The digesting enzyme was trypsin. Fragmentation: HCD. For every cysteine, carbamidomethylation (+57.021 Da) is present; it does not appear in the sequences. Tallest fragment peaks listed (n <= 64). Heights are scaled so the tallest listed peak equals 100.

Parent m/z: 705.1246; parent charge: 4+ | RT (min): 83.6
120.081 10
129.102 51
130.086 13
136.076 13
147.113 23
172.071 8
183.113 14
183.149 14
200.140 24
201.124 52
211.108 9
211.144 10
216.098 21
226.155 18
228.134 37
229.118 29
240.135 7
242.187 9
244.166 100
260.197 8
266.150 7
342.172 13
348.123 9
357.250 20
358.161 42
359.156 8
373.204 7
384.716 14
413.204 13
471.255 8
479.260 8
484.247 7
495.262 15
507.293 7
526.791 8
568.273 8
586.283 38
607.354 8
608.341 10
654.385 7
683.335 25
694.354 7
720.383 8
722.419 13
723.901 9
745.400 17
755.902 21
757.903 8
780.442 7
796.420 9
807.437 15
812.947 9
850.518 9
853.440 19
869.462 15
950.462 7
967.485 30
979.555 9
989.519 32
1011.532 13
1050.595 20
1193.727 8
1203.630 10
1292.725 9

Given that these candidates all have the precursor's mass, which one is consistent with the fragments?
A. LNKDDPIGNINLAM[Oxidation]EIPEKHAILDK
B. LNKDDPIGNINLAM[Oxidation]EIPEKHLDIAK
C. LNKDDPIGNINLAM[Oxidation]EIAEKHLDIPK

Option: C; peptide: LNKDDPIGNINLAM[Oxidation]EIAEKHLDIPK. The counts of b and y ions that match are 16 for A, 16 for B and 21 for C.

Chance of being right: 99%
Assigned peaks:
129.102  y1-H2O
130.086  y1-NH3
147.113  y1
172.071  internal-GN
183.149  internal-PI-CO
200.140  a2
201.124  internal-LD-CO
211.108  b2-NH3
211.144  internal-PI
226.155  y2-H2O
228.134  b2
229.118  internal-LD
244.166  y2
342.172  b6++
348.123  internal-AM[Oxidation]E
357.250  y3
359.156  internal-KDD
471.255  b4
479.260  internal-HLDI
484.247  b9++
568.273  b5-H2O
586.283  b5
683.335  b6
720.383  y12++
722.419  y6
723.901  y13-CH4SO++
755.902  y13++
796.420  b7
850.518  y7
853.440  b8
869.462  y15++
950.462  b9-NH3
967.485  b9
979.555  y8
1011.532  y18++
1050.595  y9
1292.725  y11